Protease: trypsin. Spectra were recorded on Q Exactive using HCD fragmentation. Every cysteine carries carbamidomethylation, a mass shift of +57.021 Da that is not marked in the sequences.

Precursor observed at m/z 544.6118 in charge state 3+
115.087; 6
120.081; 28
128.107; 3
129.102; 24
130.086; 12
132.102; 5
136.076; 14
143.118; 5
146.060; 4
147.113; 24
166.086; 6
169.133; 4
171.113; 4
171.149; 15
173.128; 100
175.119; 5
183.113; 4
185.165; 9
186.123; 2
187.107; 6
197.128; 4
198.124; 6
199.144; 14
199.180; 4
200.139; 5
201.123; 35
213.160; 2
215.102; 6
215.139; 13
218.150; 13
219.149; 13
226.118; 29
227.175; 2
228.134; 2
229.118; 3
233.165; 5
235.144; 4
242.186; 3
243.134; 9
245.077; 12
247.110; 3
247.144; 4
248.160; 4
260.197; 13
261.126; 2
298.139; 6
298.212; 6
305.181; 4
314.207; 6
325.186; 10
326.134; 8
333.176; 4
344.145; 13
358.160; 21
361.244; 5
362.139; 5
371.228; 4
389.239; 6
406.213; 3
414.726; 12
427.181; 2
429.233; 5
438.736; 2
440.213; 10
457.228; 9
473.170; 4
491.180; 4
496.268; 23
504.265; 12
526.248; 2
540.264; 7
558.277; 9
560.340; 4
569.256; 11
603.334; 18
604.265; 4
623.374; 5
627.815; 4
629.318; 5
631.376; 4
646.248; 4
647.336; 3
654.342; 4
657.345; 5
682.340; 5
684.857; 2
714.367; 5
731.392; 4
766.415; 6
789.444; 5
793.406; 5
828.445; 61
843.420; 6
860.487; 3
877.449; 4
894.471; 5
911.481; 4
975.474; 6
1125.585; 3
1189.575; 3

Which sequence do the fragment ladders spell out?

The precursor sits at m/z 544.6118 with charge 3+, so the neutral mass is 1630.814 Da.

y ladder, starting at 19.018 for water plus a proton, read from the C-terminus:
y1 147.113: +128.095 = K
y2 260.197: +113.084 = L/I
y3 389.239: +129.042 = E
y4 504.265: +115.026 = D
y5 603.334: +99.069 = V
y6 731.392: +128.058 = Q
y7 828.445: +97.053 = P
y8 975.474: +147.029 = M(+15.99)
y10 1189.575: +214.101 = a gap that fits D + V (order open)
From the end of the y ladder to the whole peptide (MH+): 442.25 = a stretch of undetermined residues

Take a proton (1.007) as the start and read the b series from the N-terminus:
b2 201.123: +200.116 = a gap that fits L/I + S, or T + V (order open)
b3 314.207: +113.084 = L/I
b5 558.277: +244.070 = a gap that fits D + E, or M(+15.99) + P (order open)
b6 657.345: +99.068 = V

Across the two ladders, b 314.207 to the complement of y 1189.575: 129.05 = E
Across the two ladders, b 558.277 to the complement of y 1189.575: 115.02 = D

Sequence with mass gaps: {200.116}LEDVM(+15.99)PQVDELK. L is written for L/I.

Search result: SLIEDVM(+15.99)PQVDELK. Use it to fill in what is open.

200.116 Da is SL, whose residues add up to 200.116.
The whole peptide comes to 1630.812 Da, against 1630.814 measured.

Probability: 0.99
What each peak is: a2 = 173.128; y7 = 828.445; b2 = 201.123; y1 = 147.113; y1-H2O = 129.102; int IED = 358.160; y5 = 603.334; int EDV = 344.145; y2 = 260.197; y1-NH3 = 130.086; y4 = 504.265; y7(2+) = 414.726; int PQVDE = 569.256; int PQV = 325.186; y11(3+) = 440.213; b5 = 558.277; int IEDV = 457.228; int EDV-H2O = 326.134; b5-H2O = 540.264; b3 = 314.207; y8 = 975.474; y3 = 389.239; int PQVDEL = 682.340; b6 = 657.345; y6-NH3 = 714.367; int DVM(+15.99) = 362.139; y6 = 731.392; y3-H2O = 371.228; b2-H2O = 183.113; y8-CH4SO = 911.481; int EDVM(+15.99) = 491.180; y10 = 1189.575; y7-NH3(2+) = 406.213; y2-H2O = 242.186